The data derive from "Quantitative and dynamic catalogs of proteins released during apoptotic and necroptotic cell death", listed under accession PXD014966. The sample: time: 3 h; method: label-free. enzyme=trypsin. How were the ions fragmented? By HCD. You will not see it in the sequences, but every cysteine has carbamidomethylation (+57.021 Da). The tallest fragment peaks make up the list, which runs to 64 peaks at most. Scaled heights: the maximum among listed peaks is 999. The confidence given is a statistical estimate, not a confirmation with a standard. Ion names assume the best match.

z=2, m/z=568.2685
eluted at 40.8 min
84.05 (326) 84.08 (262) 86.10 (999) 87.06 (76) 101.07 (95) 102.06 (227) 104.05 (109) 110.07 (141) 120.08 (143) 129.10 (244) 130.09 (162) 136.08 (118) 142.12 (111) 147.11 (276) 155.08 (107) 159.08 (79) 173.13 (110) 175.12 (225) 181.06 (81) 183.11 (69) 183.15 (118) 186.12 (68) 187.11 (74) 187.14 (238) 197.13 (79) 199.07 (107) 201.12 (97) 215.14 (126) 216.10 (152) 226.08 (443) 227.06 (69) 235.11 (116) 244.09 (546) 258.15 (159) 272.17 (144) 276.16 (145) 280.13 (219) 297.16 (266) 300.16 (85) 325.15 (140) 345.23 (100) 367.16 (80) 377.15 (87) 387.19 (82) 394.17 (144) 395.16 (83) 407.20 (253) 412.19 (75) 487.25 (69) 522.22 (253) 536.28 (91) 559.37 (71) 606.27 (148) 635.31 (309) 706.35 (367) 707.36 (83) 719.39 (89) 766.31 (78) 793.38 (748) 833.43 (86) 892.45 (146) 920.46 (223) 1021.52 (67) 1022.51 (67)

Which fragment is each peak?
y1 +K 147.11, y2 +E 276.16, y3 +M 407.20, y4 +D 522.22, y5 +L 635.31, y6 +A 706.35, y7 +S 793.38, y8 +V 892.45, b2 +EN 244.09, y1-H2O 129.10, y1-NH3 130.09, y2-H2O 258.15, b2-H2O 226.08, b2-NH3 227.06, b3-H2O 325.15, b4-H2O 412.19, a1 102.06, a2 216.10, int SA 159.08, int VS 187.11, int ALD 300.16, int SALD 387.19, immonium E-H2O 84.05, immonium K-NH3 84.08, immonium L/I 86.10, immonium N 87.06, immonium M 104.05

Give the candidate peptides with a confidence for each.
ENVSALDMEK 0.99

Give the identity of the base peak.
m/z 86.10 = immonium L/I; the immonium ion of leucine or isoleucine.

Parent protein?
Pinin (PNN, Q9H307), residues 447 to 456.

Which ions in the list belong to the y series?
y1, y2, y3, y4, y5, y6, y7 and y8.

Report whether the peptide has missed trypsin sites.
Zero.